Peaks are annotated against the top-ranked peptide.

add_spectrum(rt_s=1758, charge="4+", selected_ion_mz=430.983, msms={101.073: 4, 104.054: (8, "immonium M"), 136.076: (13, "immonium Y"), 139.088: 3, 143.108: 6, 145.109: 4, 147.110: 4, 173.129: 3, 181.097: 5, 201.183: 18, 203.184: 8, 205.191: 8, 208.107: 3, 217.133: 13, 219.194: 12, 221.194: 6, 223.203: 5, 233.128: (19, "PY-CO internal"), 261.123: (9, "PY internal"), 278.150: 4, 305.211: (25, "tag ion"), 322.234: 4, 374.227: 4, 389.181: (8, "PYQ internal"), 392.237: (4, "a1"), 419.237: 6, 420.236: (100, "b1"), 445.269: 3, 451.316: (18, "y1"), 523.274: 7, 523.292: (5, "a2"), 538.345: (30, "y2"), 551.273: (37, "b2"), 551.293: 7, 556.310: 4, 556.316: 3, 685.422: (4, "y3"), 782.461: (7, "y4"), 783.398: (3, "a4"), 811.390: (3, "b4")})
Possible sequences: {"[+304.2054]-DMPYQPFSK[+304.2054]": 0.99}
Explained intensity: 67%
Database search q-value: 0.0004
Protein's organism: Felis catus
Measured neutral mass: 1719.903 Da

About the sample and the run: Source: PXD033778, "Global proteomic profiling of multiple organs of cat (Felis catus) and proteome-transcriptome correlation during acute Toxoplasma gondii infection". The biological source of the sample is Felis catus. The peptides come from proteins digested with trypsin. These spectra were measured on TripleTOF 5600.